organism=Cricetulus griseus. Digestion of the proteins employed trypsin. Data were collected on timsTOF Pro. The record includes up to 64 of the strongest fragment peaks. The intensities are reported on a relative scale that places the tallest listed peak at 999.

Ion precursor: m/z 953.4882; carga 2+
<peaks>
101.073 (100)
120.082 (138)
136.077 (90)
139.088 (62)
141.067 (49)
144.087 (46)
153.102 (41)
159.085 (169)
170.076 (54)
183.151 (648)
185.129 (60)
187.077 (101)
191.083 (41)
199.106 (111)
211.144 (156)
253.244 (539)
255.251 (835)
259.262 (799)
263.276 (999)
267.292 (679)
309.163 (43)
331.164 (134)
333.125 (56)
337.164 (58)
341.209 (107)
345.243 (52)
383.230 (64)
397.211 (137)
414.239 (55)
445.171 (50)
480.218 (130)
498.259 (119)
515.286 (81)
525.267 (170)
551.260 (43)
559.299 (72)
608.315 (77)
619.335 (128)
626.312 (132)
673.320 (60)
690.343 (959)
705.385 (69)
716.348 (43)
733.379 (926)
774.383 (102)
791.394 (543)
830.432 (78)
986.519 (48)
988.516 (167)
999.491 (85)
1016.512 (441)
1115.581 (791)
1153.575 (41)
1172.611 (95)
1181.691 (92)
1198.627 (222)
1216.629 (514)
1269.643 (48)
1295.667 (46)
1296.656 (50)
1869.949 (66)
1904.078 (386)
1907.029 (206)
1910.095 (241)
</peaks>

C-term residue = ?
F (phenylalanine).

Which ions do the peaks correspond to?
m/z 690.343: y6
m/z 791.394: y7 +T
m/z 619.335: b3 +[TMTpro]-AEN
m/z 733.379: b4 +N
m/z 830.432: b5 +P
m/z 1016.512: b6 +W
m/z 1115.581: b7 +V
m/z 1216.629: b8 +T
m/z 673.320: y6-NH3
m/z 716.348: b4-NH3
m/z 999.491: b6-NH3
m/z 1198.627: b8-H2O
m/z 1295.667: b9-H2O
m/z 1296.656: b9-NH3
m/z 705.385: a4
m/z 988.516: a6
m/z 383.230: internal-TPIA
m/z 397.211: internal-PIAD
m/z 525.267: internal-PIADQ
m/z 120.082: imm. F

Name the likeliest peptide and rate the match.
- [TMTpro]-AENNPWVTPIADQF: near certain

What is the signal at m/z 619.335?
The peak at m/z 619.335 is assigned to b3, which represents the first 3 residues (AEN), charge 1+.

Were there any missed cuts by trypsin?
No.